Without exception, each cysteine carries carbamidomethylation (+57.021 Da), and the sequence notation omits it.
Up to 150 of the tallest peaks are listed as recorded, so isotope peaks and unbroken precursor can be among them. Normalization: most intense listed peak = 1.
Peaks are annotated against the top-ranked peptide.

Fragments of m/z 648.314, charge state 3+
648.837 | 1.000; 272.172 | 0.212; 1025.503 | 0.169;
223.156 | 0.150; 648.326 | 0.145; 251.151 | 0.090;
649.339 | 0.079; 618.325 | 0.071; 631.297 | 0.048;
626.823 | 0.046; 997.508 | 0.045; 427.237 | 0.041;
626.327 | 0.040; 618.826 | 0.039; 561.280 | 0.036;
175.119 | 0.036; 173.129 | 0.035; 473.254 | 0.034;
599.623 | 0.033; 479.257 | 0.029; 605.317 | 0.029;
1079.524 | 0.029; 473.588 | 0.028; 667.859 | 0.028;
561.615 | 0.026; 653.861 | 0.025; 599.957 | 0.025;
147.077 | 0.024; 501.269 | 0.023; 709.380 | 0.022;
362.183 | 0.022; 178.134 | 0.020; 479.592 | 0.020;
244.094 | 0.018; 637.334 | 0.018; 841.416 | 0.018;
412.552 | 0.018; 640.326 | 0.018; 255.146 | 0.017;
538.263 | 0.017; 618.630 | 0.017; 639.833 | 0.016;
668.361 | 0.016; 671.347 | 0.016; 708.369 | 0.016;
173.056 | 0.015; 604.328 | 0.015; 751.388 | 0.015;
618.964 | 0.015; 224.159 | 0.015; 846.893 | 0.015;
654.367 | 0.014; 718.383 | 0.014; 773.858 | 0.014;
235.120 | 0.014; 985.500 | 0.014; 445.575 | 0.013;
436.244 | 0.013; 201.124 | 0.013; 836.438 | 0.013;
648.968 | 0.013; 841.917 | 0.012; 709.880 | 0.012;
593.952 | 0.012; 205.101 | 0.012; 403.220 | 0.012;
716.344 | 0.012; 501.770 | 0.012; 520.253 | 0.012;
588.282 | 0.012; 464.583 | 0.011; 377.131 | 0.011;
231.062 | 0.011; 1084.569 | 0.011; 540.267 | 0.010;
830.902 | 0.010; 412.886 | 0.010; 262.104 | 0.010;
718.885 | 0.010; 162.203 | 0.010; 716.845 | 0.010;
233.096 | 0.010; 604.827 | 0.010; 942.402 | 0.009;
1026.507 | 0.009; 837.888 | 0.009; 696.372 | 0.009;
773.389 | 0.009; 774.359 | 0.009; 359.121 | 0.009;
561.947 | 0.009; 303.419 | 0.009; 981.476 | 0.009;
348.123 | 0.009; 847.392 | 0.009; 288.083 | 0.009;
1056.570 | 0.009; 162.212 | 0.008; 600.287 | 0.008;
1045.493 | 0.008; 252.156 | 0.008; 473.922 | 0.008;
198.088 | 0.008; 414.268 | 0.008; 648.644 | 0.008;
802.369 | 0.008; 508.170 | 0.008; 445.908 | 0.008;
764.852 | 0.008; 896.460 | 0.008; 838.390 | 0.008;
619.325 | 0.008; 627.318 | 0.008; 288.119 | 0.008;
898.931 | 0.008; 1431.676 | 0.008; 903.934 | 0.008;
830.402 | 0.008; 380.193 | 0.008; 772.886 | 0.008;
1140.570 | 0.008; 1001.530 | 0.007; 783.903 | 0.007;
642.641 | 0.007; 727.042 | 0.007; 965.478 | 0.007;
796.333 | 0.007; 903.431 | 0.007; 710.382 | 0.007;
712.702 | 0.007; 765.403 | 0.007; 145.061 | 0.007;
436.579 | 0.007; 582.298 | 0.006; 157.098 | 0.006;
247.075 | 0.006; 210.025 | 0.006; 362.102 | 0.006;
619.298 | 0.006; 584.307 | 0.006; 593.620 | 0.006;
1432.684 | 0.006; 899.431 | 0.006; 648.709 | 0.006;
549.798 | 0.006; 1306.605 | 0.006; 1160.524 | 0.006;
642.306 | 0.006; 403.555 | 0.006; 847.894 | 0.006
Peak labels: 147.08 is y2 +GA | 262.10 is y3 +D | 377.13 is y4 +D | 508.17 is y5 +M | 942.40 is y9 | 1306.61 is y12 +AHR | 846.89 is y16^2+ | 903.43 is y17^2+ +I | 251.15 is b2 +HI | 380.19 is b3 +E | 538.26 is b5 +SA | 637.33 is b6 +V | 708.37 is b7 +A | 1001.53 is b9 +HR | 501.27 is b9^2+ | 549.80 is b10^2+ +P | 618.33 is b11^2+ +H | 667.86 is b12^2+ +V | 718.38 is b13^2+ +T | 783.90 is b14^2+ +M | 841.42 is b15^2+ +D | 898.93 is b16^2+ +D | 244.09 is y3-H2O | 359.12 is y4-H2O | 773.86 is y15-NH3^2+ | 837.89 is y16-H2O^2+ | 362.18 is b3-H2O | 520.25 is b5-H2O | 709.38 is b13-H2O^2+ | 223.16 is a2 | 642.31 is parent-H2O^3+ | 288.08 is int(DDG) | 288.12 is int(ESA) | 348.12 is int(TMD) | 362.10 is int(MDD) | 224.16 is a2 isotope | 252.16 is b2 isotope | 501.77 is b9^2+ isotope | 618.83 is b11^2+ isotope | 619.33 is b11^2+ 2nd isotope | 642.64 is parent-H2O^3+ isotope | 668.36 is b12^2+ isotope | 709.88 is b13-H2O^2+ isotope | 710.38 is b13-H2O^2+ 2nd isotope | 718.89 is b13^2+ isotope | 774.36 is y15-NH3^2+ isotope | 838.39 is y16-H2O^2+ isotope | 841.92 is b15^2+ isotope | 847.39 is y16^2+ isotope | 847.89 is y16^2+ 2nd isotope | 899.43 is b16^2+ isotope | 903.93 is y17^2+ isotope
Peptide: HIESAVAHRPHVTMDDGA, probability 99%
PTMs: none | Explained intensity: 23% | Protein match: Adenosylhomocysteinase (ahcY, A0A0S4KQ19) | Neutral mass: 1941.920 Da | Order not fixed by the main ion series: S4-A5, H8-R9, G17-A18

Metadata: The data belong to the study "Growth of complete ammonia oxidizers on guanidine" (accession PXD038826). This one is from Candidatus Nitrospira inopinata. Proteins were subjected to digestion with trypsin. Peptides were fragmented with HCD and the spectra were recorded on Q Exactive HF.